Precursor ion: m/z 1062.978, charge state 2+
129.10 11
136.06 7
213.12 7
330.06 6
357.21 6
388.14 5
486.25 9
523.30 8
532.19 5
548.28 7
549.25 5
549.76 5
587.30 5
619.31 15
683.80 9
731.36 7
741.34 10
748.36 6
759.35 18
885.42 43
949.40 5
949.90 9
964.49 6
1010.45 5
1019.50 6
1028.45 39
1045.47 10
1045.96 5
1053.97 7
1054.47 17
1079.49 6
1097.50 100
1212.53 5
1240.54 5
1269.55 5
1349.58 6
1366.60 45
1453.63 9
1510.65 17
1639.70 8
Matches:
#1 KVEEEGSPGDPDHEASTQGR - 99%
Modified residues: none | Chemical formula: C85H133N27O37 | Share of listed intensity explained: 85% | Species: Homo sapiens | Precursor neutral mass: 2123.941 Da | Order not fixed by the main ion series: K1-V2, P11-D12, S16-R20
Assigned peaks: 1097.50 -> y10 | 1366.60 -> y13 | 885.42 -> y8 | 1028.45 -> b10 | 759.35 -> b7 | 1054.47 -> precursor-NH3(2+) | 1510.65 -> y15 | 619.31 -> y6 | 741.34 -> b7-H2O | 486.25 -> b4 | 1453.63 -> y14 | 949.90 -> y18(2+) 13C | 683.80 -> y13(2+) | 1639.70 -> y16 | 1053.97 -> precursor-H2O(2+) | 731.36 -> a7 | 548.28 -> y5 | 357.21 -> b3 | 1079.49 -> y10-H2O | 748.36 -> y7 | 1349.58 -> y13-NH3 | 1010.45 -> b10-H2O | 1269.55 -> y12 | 1240.54 -> b12 | 949.40 -> y18(2+) | 388.14 -> EEE internal | 549.76 -> y10(2+) 13C | 1212.53 -> y11 | 549.25 -> y10(2+)

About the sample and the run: The sample was sourced from Homo sapiens. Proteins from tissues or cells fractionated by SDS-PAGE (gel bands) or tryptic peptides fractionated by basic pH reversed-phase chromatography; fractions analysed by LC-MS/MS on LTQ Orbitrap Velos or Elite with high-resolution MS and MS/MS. Sample conditions: clinical group: histologically normal; time: adult; material: CD4+ T cells; extract: basic reversed-phase peptide fractionation; method: basic reversed-phase fractionation, LTQ Orbitrap Elite; fraction: 13. Proteins were proteolysed with trypsin. Ions fragmented via HCD.